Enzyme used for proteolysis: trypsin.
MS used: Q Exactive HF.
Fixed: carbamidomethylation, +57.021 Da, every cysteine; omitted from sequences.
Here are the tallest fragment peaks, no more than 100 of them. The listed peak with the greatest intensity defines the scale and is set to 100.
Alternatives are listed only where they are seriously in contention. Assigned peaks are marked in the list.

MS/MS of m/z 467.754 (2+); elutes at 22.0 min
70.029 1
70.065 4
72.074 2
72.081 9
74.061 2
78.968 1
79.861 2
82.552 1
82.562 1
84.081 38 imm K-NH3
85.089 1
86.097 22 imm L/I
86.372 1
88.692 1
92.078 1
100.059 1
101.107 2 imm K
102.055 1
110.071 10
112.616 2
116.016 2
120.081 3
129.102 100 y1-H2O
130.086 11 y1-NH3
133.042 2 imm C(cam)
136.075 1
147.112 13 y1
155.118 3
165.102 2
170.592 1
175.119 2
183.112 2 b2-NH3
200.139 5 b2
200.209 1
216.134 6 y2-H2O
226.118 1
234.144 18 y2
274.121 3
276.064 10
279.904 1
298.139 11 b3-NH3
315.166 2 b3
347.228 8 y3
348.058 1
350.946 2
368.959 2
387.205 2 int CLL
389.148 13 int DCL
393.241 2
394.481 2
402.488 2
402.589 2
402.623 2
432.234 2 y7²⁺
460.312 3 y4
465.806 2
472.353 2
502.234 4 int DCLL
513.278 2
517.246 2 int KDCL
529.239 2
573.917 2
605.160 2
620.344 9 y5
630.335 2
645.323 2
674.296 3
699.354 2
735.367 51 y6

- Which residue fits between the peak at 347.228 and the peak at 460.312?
  Measured gap 113.084 versus residue mass 113.084: a match to leucine or isoleucine (L/I).

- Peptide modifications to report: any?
  No modification to report.

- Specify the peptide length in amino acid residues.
  Its length is 8 residues.

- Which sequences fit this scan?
  AKDCLLSK (secure, 99%)